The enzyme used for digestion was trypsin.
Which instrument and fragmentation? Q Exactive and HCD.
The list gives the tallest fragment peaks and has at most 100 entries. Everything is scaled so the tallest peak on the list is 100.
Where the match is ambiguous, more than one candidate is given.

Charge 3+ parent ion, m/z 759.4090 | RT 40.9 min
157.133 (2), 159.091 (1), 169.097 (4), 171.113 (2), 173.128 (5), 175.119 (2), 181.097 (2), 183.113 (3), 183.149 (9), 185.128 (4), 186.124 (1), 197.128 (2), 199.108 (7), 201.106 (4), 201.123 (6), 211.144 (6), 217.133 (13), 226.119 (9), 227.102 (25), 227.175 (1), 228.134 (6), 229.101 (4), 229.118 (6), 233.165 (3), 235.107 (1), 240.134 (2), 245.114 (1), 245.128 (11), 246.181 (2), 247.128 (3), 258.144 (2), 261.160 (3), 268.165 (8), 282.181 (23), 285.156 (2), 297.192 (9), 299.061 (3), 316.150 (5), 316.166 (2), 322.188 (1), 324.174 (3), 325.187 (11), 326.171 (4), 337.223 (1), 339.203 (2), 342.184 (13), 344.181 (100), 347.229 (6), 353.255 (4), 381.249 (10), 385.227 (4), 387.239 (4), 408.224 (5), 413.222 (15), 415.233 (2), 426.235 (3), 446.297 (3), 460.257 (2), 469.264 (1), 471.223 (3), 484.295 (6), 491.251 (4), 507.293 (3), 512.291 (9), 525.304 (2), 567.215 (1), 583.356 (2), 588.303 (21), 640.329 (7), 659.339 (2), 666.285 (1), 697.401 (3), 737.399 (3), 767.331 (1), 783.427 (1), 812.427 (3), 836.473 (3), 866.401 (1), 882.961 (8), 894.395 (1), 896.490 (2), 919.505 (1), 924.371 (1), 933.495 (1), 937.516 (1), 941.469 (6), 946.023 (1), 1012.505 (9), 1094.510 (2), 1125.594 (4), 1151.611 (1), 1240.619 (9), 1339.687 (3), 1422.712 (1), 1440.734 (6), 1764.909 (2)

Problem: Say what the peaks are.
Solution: a2+ 201.11 | internal-PAG 226.12 | internal-AGV 228.13 | b2+ 229.10 | internal-GVT-H2O 240.13 | y2+ 246.18 | internal-GVT 258.14 | internal-AVP 268.17 | internal-PIA 282.18 | internal-TVD 316.15 | b3-H2O+ 324.17 | internal-VPAG 325.19 | internal-AVPA 339.20 | b3+ 342.18 | y3+ 347.23 | internal-PIAV 381.25 | a4+ 385.23 | b4+ 413.22 | internal-PAGVT 426.24 | y4+ 446.30 | a5+ 484.30 | b5+ 512.29 | internal-PAGVTV 525.30 | y5+ 583.36 | y6+ 697.40 | b8+ 737.40 | y7+ 812.43 | b9+ 836.47 | y17++ 882.96 | b10-H2O+ 919.51 | b10+ 937.52 | y8+ 941.47 | y9+ 1012.51 | y10+ 1125.59 | b12+ 1151.61 | y11+ 1240.62 | y12+ 1339.69 | y13-H2O+ 1422.71 | y13+ 1440.73 | y17+ 1764.91

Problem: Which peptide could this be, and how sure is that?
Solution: MPIAVPAGVTVDIAEN(deam)NHVTVK [probable, 90%]; MPIAVPAGVTVDIAENN(deam)HVTVK [unlikely, 5%]

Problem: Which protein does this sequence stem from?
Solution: Large ribosomal subunit protein uL6 (rplF, A0AAQ2UDQ9), residues 7 to 28.

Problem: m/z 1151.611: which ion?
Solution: m/z 1151.611 = b12+; the first 12 residues (MPIAVPAGVTVD), charge 1+.